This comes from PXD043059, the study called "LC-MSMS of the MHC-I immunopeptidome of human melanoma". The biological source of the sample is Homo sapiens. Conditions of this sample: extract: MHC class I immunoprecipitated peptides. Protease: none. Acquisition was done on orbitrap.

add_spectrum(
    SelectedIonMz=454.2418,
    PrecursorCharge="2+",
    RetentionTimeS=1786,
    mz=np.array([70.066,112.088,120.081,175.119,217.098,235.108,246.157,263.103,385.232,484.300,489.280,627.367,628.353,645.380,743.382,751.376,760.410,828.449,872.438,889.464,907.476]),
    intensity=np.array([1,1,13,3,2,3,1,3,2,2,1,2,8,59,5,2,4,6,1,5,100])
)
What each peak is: y1 at 175.12 | y2 at 246.16 | y6 at 645.38 | y7 at 760.41 | b2 at 263.10 | y3-NH3 at 385.23 | y4-NH3 at 484.30 | y6-H2O at 627.37 | y6-NH3 at 628.35 | y7-NH3 at 743.38 | a2 at 235.11 | precursor at 907.48 | imm. R-NH3 at 112.09 | imm. F at 120.08
Possible identities:
1) FDGSVRAR, probability 99%
Modifications: none | Mass error: +2.1 ppm | Bonds covered: 4 of 7 | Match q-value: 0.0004 | Stretches of unproven order: G3-R6